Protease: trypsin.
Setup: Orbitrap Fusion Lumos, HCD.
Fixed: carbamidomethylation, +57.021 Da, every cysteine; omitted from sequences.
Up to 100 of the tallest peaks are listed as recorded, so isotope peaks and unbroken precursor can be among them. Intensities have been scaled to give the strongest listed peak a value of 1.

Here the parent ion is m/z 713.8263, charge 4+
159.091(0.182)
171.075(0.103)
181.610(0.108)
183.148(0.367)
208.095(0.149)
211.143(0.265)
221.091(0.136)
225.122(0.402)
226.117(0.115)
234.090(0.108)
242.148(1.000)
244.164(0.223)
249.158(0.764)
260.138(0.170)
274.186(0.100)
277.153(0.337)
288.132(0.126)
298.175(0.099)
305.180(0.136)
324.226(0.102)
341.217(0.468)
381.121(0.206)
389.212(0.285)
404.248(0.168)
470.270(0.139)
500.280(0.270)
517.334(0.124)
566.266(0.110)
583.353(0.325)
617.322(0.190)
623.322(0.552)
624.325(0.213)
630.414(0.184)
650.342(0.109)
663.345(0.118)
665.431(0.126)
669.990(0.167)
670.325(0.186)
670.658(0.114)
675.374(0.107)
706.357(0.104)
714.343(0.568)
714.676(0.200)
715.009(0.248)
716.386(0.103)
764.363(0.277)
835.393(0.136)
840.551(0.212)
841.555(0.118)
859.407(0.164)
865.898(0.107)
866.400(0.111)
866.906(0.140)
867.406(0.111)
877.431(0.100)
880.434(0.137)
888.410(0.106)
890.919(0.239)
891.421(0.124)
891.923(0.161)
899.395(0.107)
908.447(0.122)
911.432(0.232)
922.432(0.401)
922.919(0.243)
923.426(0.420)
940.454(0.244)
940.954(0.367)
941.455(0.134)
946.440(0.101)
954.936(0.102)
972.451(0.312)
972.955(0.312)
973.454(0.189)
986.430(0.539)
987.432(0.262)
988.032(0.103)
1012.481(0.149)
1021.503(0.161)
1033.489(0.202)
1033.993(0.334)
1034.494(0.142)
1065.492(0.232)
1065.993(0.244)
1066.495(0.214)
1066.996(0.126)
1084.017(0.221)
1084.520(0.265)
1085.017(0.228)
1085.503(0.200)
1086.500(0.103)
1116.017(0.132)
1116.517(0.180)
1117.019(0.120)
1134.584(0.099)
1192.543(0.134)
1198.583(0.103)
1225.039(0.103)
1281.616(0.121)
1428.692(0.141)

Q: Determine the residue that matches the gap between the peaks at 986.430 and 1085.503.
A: It works out to 99.073, which fits valine (V) (residue mass 99.068).

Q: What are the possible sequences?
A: LQYGCTWVNTHFM(ox)LVSEM(ox)PHGGQK
Assignment confidence: confident

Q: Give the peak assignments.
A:
m/z 159.09: Imm-W
m/z 225.12: b2-17
m/z 242.15: b2
m/z 381.12: int(YGC)
m/z 389.21: y4
m/z 623.32: y6
m/z 624.33: y6 isotope
m/z 706.36: y7-64
m/z 865.90: y15(2+)
m/z 866.40: y15(2+) isotope
m/z 866.91: y15(2+) 2nd isotope
m/z 867.41: y15(2+) 3rd isotope
m/z 890.92: y16-64(2+)
m/z 891.42: y16-64(2+) isotope
m/z 891.92: y16-64(2+) 2nd isotope
m/z 899.40: y8
m/z 922.43: y9-64
m/z 922.92: y16(2+)
m/z 923.43: y16(2+) isotope
m/z 940.45: y17-64(2+)
m/z 940.95: y17-64(2+) isotope
m/z 941.46: y17-64(2+) 2nd isotope
m/z 972.45: y17(2+)
m/z 972.96: y17(2+) isotope
m/z 973.45: y17(2+) 2nd isotope
m/z 986.43: y9
m/z 987.43: y9 isotope
m/z 1021.50: y10-64
m/z 1033.49: y18-64(2+)
m/z 1033.99: y18-64(2+) isotope
m/z 1034.49: y18-64(2+) 2nd isotope
m/z 1065.49: y18(2+)
m/z 1065.99: y18(2+) isotope
m/z 1066.50: y18(2+) 2nd isotope
m/z 1067.00: y18(2+) 3rd isotope
m/z 1084.02: y19-64(2+)
m/z 1084.52: y19-64(2+) isotope
m/z 1085.02: y19-64(2+) 2nd isotope
m/z 1085.50: y10
m/z 1086.50: y10 isotope
m/z 1116.02: y19(2+)
m/z 1116.52: y19(2+) isotope
m/z 1117.02: y19(2+) 2nd isotope
m/z 1134.58: y11-64
m/z 1198.58: y11
m/z 1281.62: y12-64
m/z 1428.69: y13-64